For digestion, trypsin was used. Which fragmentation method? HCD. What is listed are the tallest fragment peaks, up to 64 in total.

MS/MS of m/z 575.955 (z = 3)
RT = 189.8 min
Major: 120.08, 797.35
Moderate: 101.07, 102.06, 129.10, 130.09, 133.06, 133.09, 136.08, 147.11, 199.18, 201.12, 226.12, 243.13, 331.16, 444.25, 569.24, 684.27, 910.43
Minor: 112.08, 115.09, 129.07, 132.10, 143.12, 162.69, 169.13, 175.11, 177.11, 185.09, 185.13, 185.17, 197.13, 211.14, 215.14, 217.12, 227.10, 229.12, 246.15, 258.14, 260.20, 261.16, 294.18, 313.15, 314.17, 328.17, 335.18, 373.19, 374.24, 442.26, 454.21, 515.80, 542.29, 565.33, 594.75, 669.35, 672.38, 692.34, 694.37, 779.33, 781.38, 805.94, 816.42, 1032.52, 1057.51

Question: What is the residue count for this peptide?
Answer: It contains 14 residues.

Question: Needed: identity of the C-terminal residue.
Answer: It is lysine (K).

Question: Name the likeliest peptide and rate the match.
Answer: TTQIPQFLLDDC(+57.02)FK
Confidence in the match: 99%

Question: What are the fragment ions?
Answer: imm Q at 101.07 | imm F at 120.08 | y(1)-H2O+ at 129.10 | y(1)-NH3+ at 130.09 | y(1)+ at 147.11 | a(2)+ at 175.11 | b(2)-H2O+ at 185.09 | internal LD-CO at 201.12 | internal IP at 211.14 | internal PQ at 226.12 | internal LD at 229.12 | internal FL at 261.16 | y(2)+ at 294.18 | b(3)-H2O+ at 313.15 | b(3)+ at 331.16 | internal PQF at 373.19 | internal FLL at 374.24 | b(4)+ at 444.25 | y(3)+ at 454.21 | y(4)+ at 569.24 | b(6)+ at 669.35 | y(5)+ at 684.27 | y(6)-H2O+ at 779.33 | y(6)+ at 797.35 | b(7)+ at 816.42 | y(7)+ at 910.43 | y(8)+ at 1057.51

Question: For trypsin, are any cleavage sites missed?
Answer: Count: 0.

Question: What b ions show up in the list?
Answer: b3, b4, b6 and b7.

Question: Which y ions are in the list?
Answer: y1, y2, y3, y4, y5, y6, y7 and y8.

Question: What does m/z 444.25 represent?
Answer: Assignment for m/z 444.25: b(4)+, i.e. the first 4 residues (TTQI), charge 1+.